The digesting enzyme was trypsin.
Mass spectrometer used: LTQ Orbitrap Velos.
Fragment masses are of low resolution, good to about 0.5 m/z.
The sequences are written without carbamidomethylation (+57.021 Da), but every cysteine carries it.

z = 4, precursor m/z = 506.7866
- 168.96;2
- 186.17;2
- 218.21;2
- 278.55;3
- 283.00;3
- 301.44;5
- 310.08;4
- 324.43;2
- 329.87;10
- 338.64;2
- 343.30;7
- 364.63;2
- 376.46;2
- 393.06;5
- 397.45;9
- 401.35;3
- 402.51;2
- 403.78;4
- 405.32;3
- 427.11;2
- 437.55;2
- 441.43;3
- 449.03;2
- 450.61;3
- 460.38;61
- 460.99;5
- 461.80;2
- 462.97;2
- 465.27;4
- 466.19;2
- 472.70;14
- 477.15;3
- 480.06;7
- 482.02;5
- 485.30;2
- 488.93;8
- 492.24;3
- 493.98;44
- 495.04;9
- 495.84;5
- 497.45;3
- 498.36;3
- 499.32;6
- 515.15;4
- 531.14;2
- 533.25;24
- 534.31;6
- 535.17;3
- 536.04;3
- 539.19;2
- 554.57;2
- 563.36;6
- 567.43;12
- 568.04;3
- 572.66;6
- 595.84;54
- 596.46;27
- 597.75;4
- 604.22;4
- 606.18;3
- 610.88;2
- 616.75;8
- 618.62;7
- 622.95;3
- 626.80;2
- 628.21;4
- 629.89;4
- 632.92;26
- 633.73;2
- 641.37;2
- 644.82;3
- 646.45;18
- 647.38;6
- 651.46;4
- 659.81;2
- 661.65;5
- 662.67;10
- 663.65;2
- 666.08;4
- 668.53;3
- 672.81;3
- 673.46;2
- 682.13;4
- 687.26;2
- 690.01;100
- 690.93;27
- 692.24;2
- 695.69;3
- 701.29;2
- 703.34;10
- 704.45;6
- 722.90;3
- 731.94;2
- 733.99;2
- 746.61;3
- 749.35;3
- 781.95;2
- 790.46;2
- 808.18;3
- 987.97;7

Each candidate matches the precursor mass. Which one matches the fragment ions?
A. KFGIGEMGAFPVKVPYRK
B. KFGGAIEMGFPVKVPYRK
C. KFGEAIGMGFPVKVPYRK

Answer: C
Matched b and y ions stand at 13 for A, 18 for B and 24 for C.

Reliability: 0.99
Peak labels: 460.38 y12+++, 493.98 y8++, 533.25 b5, 534.31 b5 isotope, 563.36 y4, 567.43 y9++, 595.84 y10++, 632.92 y17+++, 646.45 b6, 647.38 b6 isotope, 662.67 y5, 663.65 y5 isotope, 690.01 y12++, 703.34 b7, 704.45 b7 isotope